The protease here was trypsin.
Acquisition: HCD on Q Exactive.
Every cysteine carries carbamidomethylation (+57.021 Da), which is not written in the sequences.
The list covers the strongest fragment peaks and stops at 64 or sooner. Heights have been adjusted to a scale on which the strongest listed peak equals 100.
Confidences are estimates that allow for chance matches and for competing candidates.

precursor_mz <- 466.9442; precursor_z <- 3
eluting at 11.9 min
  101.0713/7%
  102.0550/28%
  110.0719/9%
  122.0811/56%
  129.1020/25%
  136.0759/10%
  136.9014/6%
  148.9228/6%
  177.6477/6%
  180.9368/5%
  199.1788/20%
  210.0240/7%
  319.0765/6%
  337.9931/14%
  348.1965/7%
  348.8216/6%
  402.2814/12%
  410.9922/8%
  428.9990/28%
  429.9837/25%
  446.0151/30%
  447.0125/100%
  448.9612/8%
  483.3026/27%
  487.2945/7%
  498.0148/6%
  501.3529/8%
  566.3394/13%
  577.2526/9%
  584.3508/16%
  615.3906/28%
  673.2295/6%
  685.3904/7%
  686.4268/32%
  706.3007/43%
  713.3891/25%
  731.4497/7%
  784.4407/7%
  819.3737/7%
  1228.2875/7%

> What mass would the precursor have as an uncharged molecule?
1397.811 Da = 3 × (m/z − 1.00728).

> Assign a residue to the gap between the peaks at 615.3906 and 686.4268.
The spacing comes out at 71.0362. That corresponds to alanine (A), residue mass 71.0371.

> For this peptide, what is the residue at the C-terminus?
K = lysine.

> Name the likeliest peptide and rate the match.
RVLNTEANVVRK - 99%

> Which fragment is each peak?
ion	m/z
y6	686.4268
E immonium	102.0550
y5	615.3906
b4	483.3026
y1-H2O	129.1020
b6	713.3891
b5	584.3508
b5-H2O	566.3394
y3	402.2814
y4	501.3529
b6-H2O^2	348.1965
b7	784.4407

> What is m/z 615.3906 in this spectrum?
m/z 615.3906 is assigned as y5, that is, the last 5 residues (NVVRK), charge 1+.

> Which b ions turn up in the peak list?
b4, b5, b6 and b7.

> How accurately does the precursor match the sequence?
Error in ppm: +0.3 (calculated m/z 466.9440).